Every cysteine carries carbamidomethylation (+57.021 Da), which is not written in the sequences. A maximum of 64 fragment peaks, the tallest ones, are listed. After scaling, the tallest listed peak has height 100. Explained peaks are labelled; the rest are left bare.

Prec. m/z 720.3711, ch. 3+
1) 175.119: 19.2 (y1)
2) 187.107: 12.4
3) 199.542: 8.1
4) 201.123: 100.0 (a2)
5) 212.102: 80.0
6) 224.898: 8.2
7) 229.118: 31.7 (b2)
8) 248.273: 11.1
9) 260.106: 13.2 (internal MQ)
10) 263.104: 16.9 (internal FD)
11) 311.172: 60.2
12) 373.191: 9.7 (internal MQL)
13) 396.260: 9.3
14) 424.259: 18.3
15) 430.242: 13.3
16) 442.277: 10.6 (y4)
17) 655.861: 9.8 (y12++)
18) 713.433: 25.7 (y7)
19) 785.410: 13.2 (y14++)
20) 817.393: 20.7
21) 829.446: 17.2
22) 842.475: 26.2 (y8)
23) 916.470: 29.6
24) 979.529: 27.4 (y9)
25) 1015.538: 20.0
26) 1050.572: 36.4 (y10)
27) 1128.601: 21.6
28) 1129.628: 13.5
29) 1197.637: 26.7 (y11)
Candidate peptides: {"DLFDVMQLFAHEGITPGIR": "99%"}
Modified residues: none; Monoisotopic mass: 2158.0881 Da; Error: +1.6 ppm; Matched intensity: 52%; Bond coverage: 10 of 18; Stretches of unproven order: D1-L2, F3-V5, M6-Q7, G13-T15, P16-I18

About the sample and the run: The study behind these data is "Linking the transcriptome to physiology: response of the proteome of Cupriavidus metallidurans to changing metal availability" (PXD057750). The sample originates from Cupriavidus metallidurans CH34. Protease: trypsin. Acquisition: HCD on Orbitrap Exploris 480.